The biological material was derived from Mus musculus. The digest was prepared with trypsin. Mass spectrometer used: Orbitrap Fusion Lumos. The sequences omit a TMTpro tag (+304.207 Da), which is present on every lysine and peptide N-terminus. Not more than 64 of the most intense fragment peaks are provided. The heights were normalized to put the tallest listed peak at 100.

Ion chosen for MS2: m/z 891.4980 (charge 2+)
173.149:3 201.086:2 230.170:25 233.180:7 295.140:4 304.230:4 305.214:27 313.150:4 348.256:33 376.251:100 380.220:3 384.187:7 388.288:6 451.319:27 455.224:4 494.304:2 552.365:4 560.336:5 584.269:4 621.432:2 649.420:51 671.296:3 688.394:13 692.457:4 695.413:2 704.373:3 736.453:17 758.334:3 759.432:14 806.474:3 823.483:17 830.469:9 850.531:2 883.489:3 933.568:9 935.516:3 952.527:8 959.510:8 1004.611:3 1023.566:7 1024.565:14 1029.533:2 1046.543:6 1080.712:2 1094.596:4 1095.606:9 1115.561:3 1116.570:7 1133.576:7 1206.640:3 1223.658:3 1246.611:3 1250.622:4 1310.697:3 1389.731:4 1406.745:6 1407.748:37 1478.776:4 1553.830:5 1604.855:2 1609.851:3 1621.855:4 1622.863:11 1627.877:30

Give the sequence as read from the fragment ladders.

Charge 2+ and m/z 891.4980 put the neutral mass of the precursor at 1780.981 Da.

Starting from water plus a proton (19.018), the y series reads from the C-terminus:
y1 451.319: +432.301 = K(+304.21)
y2 552.365: +101.046 = T
y3 649.420: +97.055 = P
y4 736.453: +87.033 = S
y5 823.483: +87.030 = S
y6 952.527: +129.044 = E
y7 1023.566: +71.039 = A
y8 1094.596: +71.030 = A
y? 1406.745: +312.149 = residues not identified by this step
Gap between the last y ion and the whole peptide (MH+): 375.24 = A with the terminal +304.21

b series, N-terminal end first, starting from the mass of a proton (1.007):
b1 376.251: +375.244 = A with the terminal +304.21
b3 560.336: +184.085 = a gap that could be P + S
b4 688.394: +128.058 = Q
b5 759.432: +71.038 = A
b6 830.469: +71.037 = A
b7 959.510: +129.041 = E
b8 1046.543: +87.033 = S
b9 1133.576: +87.033 = S
Mass difference, last b ion to MH+ minus H2O: 630.40 = residues not identified by this step

These steps get as far as A(184.085 Da)QAAESSPTK, leaving the gaps open.

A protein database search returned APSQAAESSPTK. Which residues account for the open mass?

Gap 184.085 -> PS (184.085)
Its calculated mass is 1780.982 Da, and the precursor gives 1780.981.

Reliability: 99%
Fragment assignments: 376.251 (b1), 649.420 (y3), 348.256 (a1), 451.319 (y1), 305.214 (whole tag), 823.483 (y5), 736.453 (y4), 759.432 (b5), 688.394 (b4), 830.469 (b6), 952.527 (y6), 959.510 (b7), 1133.576 (b9), 384.187 (internal PSQA), 1023.566 (y7), 1406.745 (y11), 1046.543 (b8), 560.336 (b3), 295.140 (internal PSQ-H2O), 1094.596 (y8), 552.365 (y2), 584.269 (internal PSQAAE), 313.150 (internal PSQ), 455.224 (internal PSQAA), 1115.561 (b9-H2O), 201.086 (internal AE)